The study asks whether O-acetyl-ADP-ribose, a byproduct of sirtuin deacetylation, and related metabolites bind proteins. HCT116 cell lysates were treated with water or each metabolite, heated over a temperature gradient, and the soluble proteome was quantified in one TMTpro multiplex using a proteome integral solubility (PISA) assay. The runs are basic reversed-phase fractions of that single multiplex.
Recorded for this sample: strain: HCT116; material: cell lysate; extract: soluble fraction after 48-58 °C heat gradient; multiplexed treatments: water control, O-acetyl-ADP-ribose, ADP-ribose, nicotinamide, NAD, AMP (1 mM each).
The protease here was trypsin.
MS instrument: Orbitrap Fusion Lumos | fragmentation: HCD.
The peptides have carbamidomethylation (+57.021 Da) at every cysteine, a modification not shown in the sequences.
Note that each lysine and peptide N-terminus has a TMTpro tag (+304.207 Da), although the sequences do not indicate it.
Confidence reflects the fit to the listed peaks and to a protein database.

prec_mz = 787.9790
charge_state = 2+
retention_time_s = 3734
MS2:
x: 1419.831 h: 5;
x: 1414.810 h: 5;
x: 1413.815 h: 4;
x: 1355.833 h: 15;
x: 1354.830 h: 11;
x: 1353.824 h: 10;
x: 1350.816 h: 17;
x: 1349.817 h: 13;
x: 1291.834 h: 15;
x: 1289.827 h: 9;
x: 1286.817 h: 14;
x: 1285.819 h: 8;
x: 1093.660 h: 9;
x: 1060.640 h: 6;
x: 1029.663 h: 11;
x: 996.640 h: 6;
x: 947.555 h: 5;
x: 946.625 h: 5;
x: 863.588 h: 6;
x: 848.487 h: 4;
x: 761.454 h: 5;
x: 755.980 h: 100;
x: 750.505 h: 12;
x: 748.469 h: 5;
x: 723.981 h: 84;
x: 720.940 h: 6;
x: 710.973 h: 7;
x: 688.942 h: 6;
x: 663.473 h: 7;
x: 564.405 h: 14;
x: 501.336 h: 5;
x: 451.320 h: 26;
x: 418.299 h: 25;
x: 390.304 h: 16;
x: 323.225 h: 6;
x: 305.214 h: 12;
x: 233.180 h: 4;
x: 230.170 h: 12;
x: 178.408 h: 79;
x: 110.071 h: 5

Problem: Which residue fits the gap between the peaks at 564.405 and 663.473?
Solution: The gap amounts to 99.068; the matching residue is valine (V) at residue mass 99.068.

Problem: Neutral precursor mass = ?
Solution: In daltons, 1573.943, from (m/z − 1.00728) × 2.

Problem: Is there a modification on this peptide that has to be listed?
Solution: Yes. Reportable: oxidation on M2 and oxidation on M3.

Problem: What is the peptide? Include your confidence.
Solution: IM[Oxidation]M[Oxidation]LSVLK 0.99

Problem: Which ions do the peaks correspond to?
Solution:
  451.320 y1
  564.405 y2
  663.473 y3
  750.505 y4
  863.588 y5
  418.299 b1
  946.625 y6-CH4SO
  1093.660 y7-CH4SO
  501.336 b2-CH4SO
  761.454 b4-CH4SO
  848.487 b5-CH4SO
  947.555 b6-CH4SO
  1060.640 b7-CH4SO
  390.304 a1
  755.980 parent-CH4SO++
  305.214 intact tag

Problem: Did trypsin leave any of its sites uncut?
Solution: Count: 0.

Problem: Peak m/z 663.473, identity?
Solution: The annotation at m/z 663.473 is y3, which stands for the last 3 residues (VLK), charge 1+.